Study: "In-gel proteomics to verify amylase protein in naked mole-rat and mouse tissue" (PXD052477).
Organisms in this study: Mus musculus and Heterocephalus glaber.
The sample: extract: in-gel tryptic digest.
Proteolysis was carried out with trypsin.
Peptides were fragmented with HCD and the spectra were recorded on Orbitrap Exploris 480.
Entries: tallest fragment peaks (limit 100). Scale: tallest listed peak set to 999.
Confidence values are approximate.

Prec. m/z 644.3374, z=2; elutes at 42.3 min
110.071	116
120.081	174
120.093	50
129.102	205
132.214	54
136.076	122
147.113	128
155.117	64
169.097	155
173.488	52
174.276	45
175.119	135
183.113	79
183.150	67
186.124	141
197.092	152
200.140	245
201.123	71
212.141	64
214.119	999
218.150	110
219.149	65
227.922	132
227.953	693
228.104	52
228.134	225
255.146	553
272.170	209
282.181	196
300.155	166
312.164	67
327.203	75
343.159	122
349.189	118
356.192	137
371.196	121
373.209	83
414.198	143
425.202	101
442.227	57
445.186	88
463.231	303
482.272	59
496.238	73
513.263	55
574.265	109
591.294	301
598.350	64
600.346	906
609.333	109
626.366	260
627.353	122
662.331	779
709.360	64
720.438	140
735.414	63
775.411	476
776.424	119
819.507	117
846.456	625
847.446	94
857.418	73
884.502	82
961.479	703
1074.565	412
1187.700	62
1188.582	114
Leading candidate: VNLDALAQNMAK
Estimated confidence: 90%
Mods: none
Calculated mass: 1286.6653 Da
Bonds covered: 10 of 11
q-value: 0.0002
Stretches of unproven order: V1-N2
Ions assigned: y1-H2O (129.102), y1 (147.113), a2 (186.124), b2-NH3 (197.092), y2-H2O (200.140), y2-NH3 (201.123), b2 (214.119), y2 (218.150), internal-NL (228.134), internal-LDA (300.155), b3 (327.203), internal-NLD (343.159), y3 (349.189), internal-NLDA (414.198), b4-NH3 (425.202), b4 (442.227), internal-AQNM (445.186), y4 (463.231), b5-NH3 (496.238), b5 (513.263), y5-NH3 (574.265), y5 (591.294), b6-NH3 (609.333), y6 (662.331), y7 (775.411), y8 (846.456), y9 (961.479), y10 (1074.565)